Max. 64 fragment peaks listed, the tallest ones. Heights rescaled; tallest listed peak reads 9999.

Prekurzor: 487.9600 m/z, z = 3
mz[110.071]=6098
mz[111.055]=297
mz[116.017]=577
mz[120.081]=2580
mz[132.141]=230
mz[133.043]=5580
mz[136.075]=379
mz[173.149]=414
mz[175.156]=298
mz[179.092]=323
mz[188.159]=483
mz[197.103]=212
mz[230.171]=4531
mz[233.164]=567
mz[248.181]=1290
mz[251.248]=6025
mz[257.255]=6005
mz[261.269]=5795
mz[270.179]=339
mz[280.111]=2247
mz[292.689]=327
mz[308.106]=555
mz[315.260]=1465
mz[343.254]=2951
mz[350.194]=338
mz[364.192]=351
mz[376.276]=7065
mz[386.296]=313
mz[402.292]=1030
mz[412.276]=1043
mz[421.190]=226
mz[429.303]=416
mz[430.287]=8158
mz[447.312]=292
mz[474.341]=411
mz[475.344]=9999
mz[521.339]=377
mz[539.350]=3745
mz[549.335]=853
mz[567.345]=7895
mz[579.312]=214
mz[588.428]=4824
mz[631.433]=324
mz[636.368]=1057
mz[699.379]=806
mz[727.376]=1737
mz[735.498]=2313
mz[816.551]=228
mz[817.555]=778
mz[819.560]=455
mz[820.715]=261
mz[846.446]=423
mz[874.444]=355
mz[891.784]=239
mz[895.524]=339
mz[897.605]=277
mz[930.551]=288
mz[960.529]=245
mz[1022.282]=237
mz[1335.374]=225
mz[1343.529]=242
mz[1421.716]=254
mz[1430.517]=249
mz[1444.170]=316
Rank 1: [TMT6plex]-LSHC[Carbamidomethyl]FIVK[TMT6plex] (99%)
Formula: C62[13C]8H114N14[15N]2O15S
Theoretical neutral mass: 1460.8579 Da
Precursor error: +0.2 ppm
Matched intensity: 71%
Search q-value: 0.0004
Protein match: acetate--CoA ligase (MGAL_10B092224B, A0A8B6DFQ1)
Protein's organism: Mytilus galloprovincialis
Neutral mass: 1460.858 Da
Order taken from the database: none
Marked peaks: 475.344 y2, 430.287 b2, 567.345 b3, 376.276 y1, 110.071 imm. H, 133.043 imm. C(cam), 588.428 y3, 230.171 tag ion, 539.350 a3, 343.254 b1, 120.081 imm. F, 735.498 y4, 280.111 internal C[Carbamidomethyl]F-CO, 727.376 b4, 315.260 a1, 412.276 b2-H2O, 402.292 a2, 549.335 b3-H2O, 699.379 a4, 308.106 internal C[Carbamidomethyl]F, 846.446 a5, 874.444 b5, 364.192 b4^2, 895.524 y5, 421.190 internal C[Carbamidomethyl]FI

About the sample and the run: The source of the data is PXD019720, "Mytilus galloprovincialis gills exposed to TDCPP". In terms of species, the sample is from Mytilus galloprovincialis. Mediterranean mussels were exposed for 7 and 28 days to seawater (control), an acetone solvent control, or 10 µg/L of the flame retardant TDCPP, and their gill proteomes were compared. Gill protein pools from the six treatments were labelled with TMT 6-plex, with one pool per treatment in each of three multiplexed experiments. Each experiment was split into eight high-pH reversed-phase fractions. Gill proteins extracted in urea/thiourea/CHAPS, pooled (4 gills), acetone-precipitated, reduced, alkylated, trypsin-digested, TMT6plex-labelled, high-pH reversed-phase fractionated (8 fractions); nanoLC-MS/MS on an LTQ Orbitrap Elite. Sample conditions: run type: fraction series; material: gills; mixed conditions: control, solvent control (acetone) and TDCPP 10 µg/L at 7 and 28 days; extract: high pH reversed-phase peptide fraction; fraction: fraction 8. Protease: trypsin. Instrument | LTQ Orbitrap Elite.